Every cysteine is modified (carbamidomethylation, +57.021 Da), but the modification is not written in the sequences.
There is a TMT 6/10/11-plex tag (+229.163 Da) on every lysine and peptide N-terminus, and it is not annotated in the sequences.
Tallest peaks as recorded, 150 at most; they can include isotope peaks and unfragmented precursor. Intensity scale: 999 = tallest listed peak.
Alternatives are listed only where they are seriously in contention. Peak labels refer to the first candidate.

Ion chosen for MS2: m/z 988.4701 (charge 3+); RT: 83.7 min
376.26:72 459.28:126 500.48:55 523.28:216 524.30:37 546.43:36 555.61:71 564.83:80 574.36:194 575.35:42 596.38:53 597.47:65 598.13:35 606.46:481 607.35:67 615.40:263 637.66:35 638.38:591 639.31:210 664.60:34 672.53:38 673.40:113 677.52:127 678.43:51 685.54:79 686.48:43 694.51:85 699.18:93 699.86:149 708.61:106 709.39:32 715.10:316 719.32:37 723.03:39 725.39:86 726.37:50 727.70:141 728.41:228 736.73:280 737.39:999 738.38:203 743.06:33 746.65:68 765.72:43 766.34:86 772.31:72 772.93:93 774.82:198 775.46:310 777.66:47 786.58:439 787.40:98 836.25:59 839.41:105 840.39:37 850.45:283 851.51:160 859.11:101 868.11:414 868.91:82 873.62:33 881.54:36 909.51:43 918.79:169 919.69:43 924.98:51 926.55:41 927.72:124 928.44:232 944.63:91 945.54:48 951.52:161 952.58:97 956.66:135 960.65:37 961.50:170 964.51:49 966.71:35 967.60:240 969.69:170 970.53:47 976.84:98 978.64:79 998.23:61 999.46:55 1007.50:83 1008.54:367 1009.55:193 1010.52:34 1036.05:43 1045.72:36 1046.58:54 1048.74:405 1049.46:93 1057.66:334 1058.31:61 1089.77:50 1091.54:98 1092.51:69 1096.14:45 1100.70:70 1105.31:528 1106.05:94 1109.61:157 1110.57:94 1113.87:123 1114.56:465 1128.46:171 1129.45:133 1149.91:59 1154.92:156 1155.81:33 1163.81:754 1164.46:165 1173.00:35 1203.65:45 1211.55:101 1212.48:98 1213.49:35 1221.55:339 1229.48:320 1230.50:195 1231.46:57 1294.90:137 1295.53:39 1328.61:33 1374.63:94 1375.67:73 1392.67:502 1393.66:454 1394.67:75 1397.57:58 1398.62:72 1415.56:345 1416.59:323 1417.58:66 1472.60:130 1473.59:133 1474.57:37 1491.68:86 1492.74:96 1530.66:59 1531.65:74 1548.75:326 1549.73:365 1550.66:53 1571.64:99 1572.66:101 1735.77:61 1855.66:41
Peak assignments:
737.39  y4
1163.81  b19++
638.38  y3
1392.67  y11
1393.66  y11 isotope
786.58  b11++
868.11  y14++
1008.54  y7
1549.73  y13 isotope
1415.56  b9
1057.66  b17++
1548.75  y13
1416.59  b9 isotope
1229.48  b8
850.45  y5
736.73  b10++
615.40  b8++
523.28  y2
639.31  y3 isotope
738.38  y4 isotope
774.82  y13++
1230.50  b8 isotope
1009.55  y7 isotope
1128.46  b7
918.79  y15++ or b14-H2O++
951.52  y6
851.51  y5 isotope
1109.61  y8
1294.90  b21++
1129.45  b7 isotope
1473.59  b10 isotope
1472.60  b10
1113.87  b18++
839.41  b5
1211.55  b8-H2O
859.11  y14-H2O++
1572.66  b11 isotope
1571.64  b11
1091.54  y8-H2O
952.58  y6 isotope
1492.74  y12 isotope
1374.63  y11-H2O
1110.57  y8 isotope
1491.68  y12
725.39  b4
564.83  b7++
978.64  b15++
376.26  y1
1398.62  b9-NH3
1397.57  b9-H2O
596.38  b3
726.37  b4 isotope
840.39  b5 isotope
524.30  y2 isotope
First choice: HTQENCETWGVN[-17.0265]GETGTLVDM[+15.9949]K (moderate)
Observed mass: 2962.388 Da

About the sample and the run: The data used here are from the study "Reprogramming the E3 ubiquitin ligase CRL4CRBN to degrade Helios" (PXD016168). Material from Homo sapiens was analysed. Sample details: run type: fraction series; strain: Jurkat; material: cells; health: T-cell acute lymphoblastic leukemia cell line; time: 4 hours; tmt channels: vehicle (DMSO) x3, ALV1 1 µM, ALV2 1 µM; fraction: 5. The digest was prepared with trypsin. MS/MS on Orbitrap Fusion Lumos, fragmentation by CID. Low-resolution MS/MS; allow 0.5 m/z on fragment masses.